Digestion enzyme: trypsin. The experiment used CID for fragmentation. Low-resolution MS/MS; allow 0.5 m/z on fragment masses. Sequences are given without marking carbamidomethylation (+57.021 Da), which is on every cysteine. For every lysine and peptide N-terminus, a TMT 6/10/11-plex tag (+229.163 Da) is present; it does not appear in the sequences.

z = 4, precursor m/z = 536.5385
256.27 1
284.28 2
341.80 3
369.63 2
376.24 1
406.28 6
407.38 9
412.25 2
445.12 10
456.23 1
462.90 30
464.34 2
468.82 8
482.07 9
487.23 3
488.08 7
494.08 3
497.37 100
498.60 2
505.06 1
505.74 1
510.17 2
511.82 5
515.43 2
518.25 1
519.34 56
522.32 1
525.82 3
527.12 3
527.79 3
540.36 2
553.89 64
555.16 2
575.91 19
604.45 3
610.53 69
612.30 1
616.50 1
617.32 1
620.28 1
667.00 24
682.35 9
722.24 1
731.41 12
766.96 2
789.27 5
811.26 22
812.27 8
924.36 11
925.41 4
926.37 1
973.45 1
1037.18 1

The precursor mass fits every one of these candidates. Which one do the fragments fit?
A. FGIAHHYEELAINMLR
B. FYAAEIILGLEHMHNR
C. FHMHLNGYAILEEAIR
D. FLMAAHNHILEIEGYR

B - FYAAEIILGLEHMHNR.

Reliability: 99%
Peak labels: y6^2+ (412.25) | y7^2+ +L (468.82) | y8^2+ +G (497.37) | y9^2+ +L (553.89) | y10^2+ +I (610.53) | y10^3+ (407.38) | y11^2+ +I (667.00) | y11^3+ (445.12) | y12^2+ +E (731.41) | y13^3+ +A (511.82) | b4 (682.35) | b5 +E (811.26) | b6 +I (924.36) | b6^2+ (462.90) | b7^2+ +I (519.34) | b8^2+ +L (575.91) | b9^2+ +G (604.45) | y12-H2O^3+ (482.07) | b5 isotope (812.27) | b6 isotope (925.41)